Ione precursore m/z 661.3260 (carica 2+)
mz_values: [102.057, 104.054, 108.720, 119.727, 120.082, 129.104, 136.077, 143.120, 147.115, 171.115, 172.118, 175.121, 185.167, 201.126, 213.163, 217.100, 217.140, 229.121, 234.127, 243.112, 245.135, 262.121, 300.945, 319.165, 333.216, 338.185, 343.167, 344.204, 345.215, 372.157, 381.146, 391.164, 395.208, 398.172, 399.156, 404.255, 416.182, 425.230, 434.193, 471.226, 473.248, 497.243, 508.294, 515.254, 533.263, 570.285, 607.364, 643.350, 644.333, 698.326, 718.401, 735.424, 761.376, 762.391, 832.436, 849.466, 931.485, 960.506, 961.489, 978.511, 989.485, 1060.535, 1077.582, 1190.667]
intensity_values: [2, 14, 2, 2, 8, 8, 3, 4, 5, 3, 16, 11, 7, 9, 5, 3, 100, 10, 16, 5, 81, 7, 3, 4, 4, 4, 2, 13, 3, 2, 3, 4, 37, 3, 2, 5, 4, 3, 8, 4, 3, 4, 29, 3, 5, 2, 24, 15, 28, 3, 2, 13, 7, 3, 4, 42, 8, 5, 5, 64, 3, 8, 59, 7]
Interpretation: NFEGIVEVN[+0.9840]GDK
Chance of being right: 85%
Close rivals: something else, 15%
Elemental formula: C57H88N14O22; Calculated monoisotopic mass: 1320.6198 Da; Matched intensity: 13%; Backbone bonds with an ion: 7 of 11; Neutral mass: 1320.637 Da; Order not shown by the fragments: N1-F2, G4-I5, V6-E7, G10-D11
Ion assignments: [(102.06, "immonium E"), (120.08, "immonium F"), (129.10, "y1-H2O"), (147.12, "y1"), (234.13, "a2"), (262.12, "b2"), (319.17, "y3"), (391.16, "b3"), (416.18, "y4-H2O"), (434.19, "y4"), (515.25, "y5-H2O"), (533.26, "y5"), (761.38, "y7"), (931.49, "y9"), (1060.54, "y10")]

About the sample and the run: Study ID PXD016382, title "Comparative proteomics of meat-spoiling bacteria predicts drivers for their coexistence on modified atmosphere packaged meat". Conditions of this sample: material: bacterial cells; medium: meat simulation medium; time: exponential growth phase. Digestion enzyme: trypsin. Fragmentation: HCD; instrument: Q Exactive HF-X.